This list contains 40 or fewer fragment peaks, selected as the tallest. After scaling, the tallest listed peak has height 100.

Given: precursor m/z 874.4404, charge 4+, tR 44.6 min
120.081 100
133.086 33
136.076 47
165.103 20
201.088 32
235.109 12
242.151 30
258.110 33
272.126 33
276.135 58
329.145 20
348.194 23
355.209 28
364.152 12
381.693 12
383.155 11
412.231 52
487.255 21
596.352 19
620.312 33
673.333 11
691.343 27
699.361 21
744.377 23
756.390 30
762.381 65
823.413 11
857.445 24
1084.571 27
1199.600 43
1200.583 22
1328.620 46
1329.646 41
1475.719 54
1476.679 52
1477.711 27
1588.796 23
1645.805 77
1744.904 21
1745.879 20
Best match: FQSSAVAALQEAAEAYLVGLFEDTNLC(+57.02)AIH(+57.02)AK
How sure: 0.35
Measured neutral mass: 3493.732 Da
Assigned peaks:
120.081: immonium F
136.076: immonium Y
201.088: internal-EA
235.109: internal-AY
242.151: internal-LQ
258.110: internal-QE
272.126: internal-EAA
276.135: b2
329.145: internal-QEA
348.194: internal-AYL
364.152: internal-EAY
412.231: y3
596.352: y5
620.312: b6
673.333: b7-H2O
691.343: b7
744.377: b8-H2O
756.390: y6
762.381: b8
823.413: y14++
857.445: b9-H2O
1084.571: y9
1199.600: y10
1328.620: y11
1475.719: y12
1588.796: y13
1645.805: y14
1744.904: y15

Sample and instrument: The biological source of the sample is Arabidopsis thaliana. Anti-FLAG immunoprecipitation of pupylated proteins, SDS-PAGE, in-gel trypsin digestion, C18 tip cleanup; Easy-nLC 1200 C18 42-min gradient, Orbitrap Fusion Lumos DDA, label-free quantification in Proteome Discoverer 2.2. Sample details: strain: Col-0; extract: anti-FLAG immunoprecipitation of pupylated proteins. Proteolysis was carried out with trypsin. Instrument and fragmentation method: Orbitrap Fusion Lumos, HCD.